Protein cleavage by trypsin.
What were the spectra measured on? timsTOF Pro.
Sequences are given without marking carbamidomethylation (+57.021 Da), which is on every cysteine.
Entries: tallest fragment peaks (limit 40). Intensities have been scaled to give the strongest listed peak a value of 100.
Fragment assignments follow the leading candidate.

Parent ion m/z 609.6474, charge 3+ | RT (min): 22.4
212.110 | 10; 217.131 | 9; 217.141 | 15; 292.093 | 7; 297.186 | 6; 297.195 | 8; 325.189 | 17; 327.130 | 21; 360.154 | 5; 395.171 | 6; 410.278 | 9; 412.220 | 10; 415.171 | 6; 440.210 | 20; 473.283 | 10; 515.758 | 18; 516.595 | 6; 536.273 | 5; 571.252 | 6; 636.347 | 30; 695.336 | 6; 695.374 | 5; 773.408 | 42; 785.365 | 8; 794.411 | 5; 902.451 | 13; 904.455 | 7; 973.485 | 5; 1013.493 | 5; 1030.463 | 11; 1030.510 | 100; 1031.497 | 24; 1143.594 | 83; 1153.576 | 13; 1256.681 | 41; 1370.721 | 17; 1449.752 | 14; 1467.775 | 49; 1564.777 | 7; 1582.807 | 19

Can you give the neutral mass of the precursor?
1825.920 Da, calculated as (m/z − 1.00728) × 3.

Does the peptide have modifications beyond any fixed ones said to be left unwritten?
No, none.

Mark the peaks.
473.28: y4
636.35: y5 +Y
773.41: y6 +H
902.45: y7 +E
973.49: y8 +A
1030.51: y9 +G
515.76: y9++
1143.59: y10 +I
1256.68: y11 +I
1370.72: y12 +N
1467.78: y13 +P
1582.81: y14 +D
571.25: b5
1449.75: y13-H2O
217.14: a2
325.19: int(PNI)
327.13: int(DPN)
395.17: int(GAEH)
415.17: int(HYN)

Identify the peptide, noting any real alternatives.
* IMDPNIIGAEHYNIAR, high, 99%

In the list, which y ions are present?
y4, y5, y6, y7, y8, y9, y10, y11, y12, y13 and y14.

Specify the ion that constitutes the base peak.
m/z 1030.510, ion y9, the last 9 residues (GAEHYNIAR), charge 1+.

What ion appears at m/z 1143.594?
m/z 1143.594 represents y10, namely the last 10 residues (IGAEHYNIAR), charge 1+.